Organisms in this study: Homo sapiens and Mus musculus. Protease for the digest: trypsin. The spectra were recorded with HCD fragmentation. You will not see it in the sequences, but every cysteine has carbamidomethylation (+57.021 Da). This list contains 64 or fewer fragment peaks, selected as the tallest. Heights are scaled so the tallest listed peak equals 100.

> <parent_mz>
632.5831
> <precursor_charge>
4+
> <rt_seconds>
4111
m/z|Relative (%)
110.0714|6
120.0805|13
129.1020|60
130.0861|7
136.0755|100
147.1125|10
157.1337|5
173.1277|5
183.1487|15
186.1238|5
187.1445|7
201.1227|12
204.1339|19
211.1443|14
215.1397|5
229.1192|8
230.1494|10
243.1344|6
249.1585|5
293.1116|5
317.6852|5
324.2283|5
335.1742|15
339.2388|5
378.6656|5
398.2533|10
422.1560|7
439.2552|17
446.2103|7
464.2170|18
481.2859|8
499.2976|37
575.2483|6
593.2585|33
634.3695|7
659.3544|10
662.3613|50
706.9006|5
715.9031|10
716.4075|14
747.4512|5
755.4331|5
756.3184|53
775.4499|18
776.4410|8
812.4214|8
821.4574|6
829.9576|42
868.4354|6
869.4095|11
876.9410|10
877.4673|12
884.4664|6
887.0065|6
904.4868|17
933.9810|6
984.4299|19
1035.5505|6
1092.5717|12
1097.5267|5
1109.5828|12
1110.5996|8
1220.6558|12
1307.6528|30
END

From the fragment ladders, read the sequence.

The 4+ precursor at m/z 632.5831 corresponds to a neutral mass of 2526.303 Da.

In the y series, reading runs from the C-terminus and begins at water plus a proton (19.018):
y1 147.1125: +128.0947 = K
y2 204.1339: +57.0214 = G
y3 335.1742: +131.0403 = M
y4 464.2170: +129.0428 = E
y5 593.2585: +129.0415 = E
y6 756.3184: +163.0599 = Y
y7 869.4095: +113.0911 = L/I
y8 984.4299: +115.0204 = D
y9 1097.5267: +113.0968 = L/I
y11 1307.6528: +210.1261 = a gap that could be L/I + P
Beyond the last y ion, up to the whole peptide (MH+): 1219.66 = a gap that this step does not resolve

Start at 1.007 (a proton) and follow the b series from the N-terminus:
b? 398.2533: +397.2460 = a gap that this step does not resolve
b? 499.2976: +101.0443 = T
b? 662.3613: +163.0637 = Y
b? 775.4499: +113.0886 = L/I
b? 904.4868: +129.0369 = E
b? 1092.5717: +188.0849 = a gap that could be S + T
b? 1220.6558: +128.0841 = K

From these steps alone: <gap 397.2460>TYLE<gap 188.0849>K<gap 210.1261>LDLYEEMGK. L stands for leucine or isoleucine, which have the same mass.

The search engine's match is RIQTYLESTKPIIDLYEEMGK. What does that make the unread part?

397.2460: RIQ, 397.244 by calculation
188.0849: ST, 188.080 by calculation
210.1261: PI, 210.137 by calculation
Whole peptide: calculated 2526.304 Da, measured 2526.303.

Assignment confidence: 99%
Peak assignments:
y1 147.11
y2 204.13
y3 335.17
y4 464.22
y5 593.26
y6 756.32
y6++ 378.67
y7 869.41
y8 984.43
y9 1097.53
y11 1307.65
y14++ 812.42
y15++ 876.94
b3 398.25
b4 499.30
b5 662.36
b6 775.45
b7 904.49
b9 1092.57
b10 1220.66
b11++ 659.35
b12++ 715.90
b14++ 829.96
y1-H2O 129.10
y1-NH3 130.09
y2-H2O 186.12
y4-H2O 446.21
y5-H2O 575.25
y15-NH3++ 868.44
b4-H2O 481.29
b12-H2O++ 706.90
b14-NH3++ 821.46
a5 634.37
a6 747.45
int(PI-CO) 183.15
int(ID-CO) 201.12
int(PI) 211.14
int(LE-CO) 215.14
int(ID) 229.12
int(TK) 230.15
int(LE) 243.13
int(YE) 293.11
int(PII) 324.23
int(KPI) 339.24
int(YEE) 422.16
int(PIID) 439.26
immonium Y 136.08
b12++ M+1 716.41